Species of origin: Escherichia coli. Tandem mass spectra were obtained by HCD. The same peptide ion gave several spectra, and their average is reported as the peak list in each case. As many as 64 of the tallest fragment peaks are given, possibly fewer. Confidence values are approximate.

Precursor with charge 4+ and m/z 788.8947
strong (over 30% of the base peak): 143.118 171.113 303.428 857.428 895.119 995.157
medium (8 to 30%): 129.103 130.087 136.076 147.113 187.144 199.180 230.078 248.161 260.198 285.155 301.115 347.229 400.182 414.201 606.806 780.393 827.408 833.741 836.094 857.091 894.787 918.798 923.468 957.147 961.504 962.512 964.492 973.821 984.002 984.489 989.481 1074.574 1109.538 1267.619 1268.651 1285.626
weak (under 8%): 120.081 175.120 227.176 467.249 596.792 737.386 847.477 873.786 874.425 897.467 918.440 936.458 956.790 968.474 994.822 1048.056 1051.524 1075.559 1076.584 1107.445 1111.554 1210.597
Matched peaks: 120.081: immonium F; 129.103: y1-H2O; 130.087: y1-NH3; 143.118: a2; 147.113: y1; 171.113: b2; 248.161: y2; 285.155: b3; 301.115: int. NDA; 347.229: y3; 400.182: b4; 414.201: int. NDAI; 737.386: y7; 857.091: y23+++; 894.787: y24+++; 895.119: y24+++ isotope; 897.467: y16++; 923.468: y8; 956.790: y26+++; 994.822: y27+++; 1051.524: prec+++; 1111.554: y20++; 1267.619: y11
Suggested sequence: AVNDAIAEM[Oxidation]QKDGTLQALSEKWFGADVTK
Reliability: 99%
Formula: C137H218N36O47S
Calculated monoisotopic mass: 3151.5496 Da
Share of listed intensity explained: 41%
Bonds covered: 13 of 28
Protein's organism: Escherichia coli